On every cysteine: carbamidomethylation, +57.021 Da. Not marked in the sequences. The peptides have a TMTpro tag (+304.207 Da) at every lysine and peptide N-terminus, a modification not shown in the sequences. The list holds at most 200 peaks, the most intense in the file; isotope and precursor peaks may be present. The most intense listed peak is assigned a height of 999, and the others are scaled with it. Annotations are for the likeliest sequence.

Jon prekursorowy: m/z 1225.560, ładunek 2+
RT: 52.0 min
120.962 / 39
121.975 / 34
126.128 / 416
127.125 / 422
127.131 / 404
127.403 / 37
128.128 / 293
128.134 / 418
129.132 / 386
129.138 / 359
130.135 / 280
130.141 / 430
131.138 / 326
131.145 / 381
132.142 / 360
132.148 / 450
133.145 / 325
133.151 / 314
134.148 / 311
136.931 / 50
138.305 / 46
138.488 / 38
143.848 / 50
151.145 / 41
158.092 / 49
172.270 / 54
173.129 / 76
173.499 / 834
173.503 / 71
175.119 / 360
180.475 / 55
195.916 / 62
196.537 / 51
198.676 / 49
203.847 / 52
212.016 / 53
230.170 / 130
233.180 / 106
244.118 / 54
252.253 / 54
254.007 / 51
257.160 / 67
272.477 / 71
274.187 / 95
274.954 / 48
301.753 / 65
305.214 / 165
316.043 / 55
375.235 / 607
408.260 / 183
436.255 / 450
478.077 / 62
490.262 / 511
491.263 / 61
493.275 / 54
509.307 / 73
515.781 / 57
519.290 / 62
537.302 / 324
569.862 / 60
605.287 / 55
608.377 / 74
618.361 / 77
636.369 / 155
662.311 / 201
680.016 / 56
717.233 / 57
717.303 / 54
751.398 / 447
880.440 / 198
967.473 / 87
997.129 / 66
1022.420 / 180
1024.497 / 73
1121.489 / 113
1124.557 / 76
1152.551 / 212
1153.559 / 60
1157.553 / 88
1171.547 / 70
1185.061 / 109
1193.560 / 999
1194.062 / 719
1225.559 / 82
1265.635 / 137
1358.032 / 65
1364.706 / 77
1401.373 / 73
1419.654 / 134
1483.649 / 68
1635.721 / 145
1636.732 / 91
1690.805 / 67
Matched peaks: 126.128 tag reporter, 127.125 tag reporter, 127.131 tag reporter, 128.128 tag reporter, 128.134 tag reporter, 129.132 tag reporter, 129.138 tag reporter, 130.135 tag reporter, 130.141 tag reporter, 131.138 tag reporter, 131.145 tag reporter, 132.142 tag reporter, 132.148 tag reporter, 133.145 tag reporter, 133.151 tag reporter, 134.148 tag reporter, 158.092 y1-NH3, 175.119 y1, 257.160 y2-NH3, 274.187 y2, 305.214 intact tag, 375.235 y3, 408.260 a1, 436.255 b1, 490.262 y4, 491.263 y4 iso1, 509.307 a2, 519.290 b2-H2O, 537.302 b2, 605.287 y5, 608.377 a3, 618.361 b3-H2O, 636.369 b3, 751.398 b4, 880.440 b5, 967.473 b6, 1022.420 y9-CH4SO, 1024.497 b7, 1121.489 y10-CH4SO, 1124.557 a8, 1152.551 b8, 1153.559 b8 iso1, 1193.560 prec-CH4SO(2+), 1194.062 prec-CH4SO(2+) iso1, 1225.559 prec(2+), 1265.635 b9, 1364.706 b10, 1419.654 y13-CH4SO, 1483.649 y13, 1635.721 y15-CH4SO, 1636.732 y15-CH4SO iso1
Match: MTVDESGQLVSCSM[Oxidation]DDTVR (high)
Modifications: oxidation on M14; Molecular formula: C91[13C]7H165N25[15N]2O39S3; Species: Rattus norvegicus; Observed mass: 2449.105 Da

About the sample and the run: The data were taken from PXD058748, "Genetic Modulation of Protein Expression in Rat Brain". This sample is of Rattus norvegicus origin. Sample conditions: material: whole brain. Cleavage enzyme: trypsin. Mass spectrometer: Orbitrap Fusion. Fragmentation method: HCD.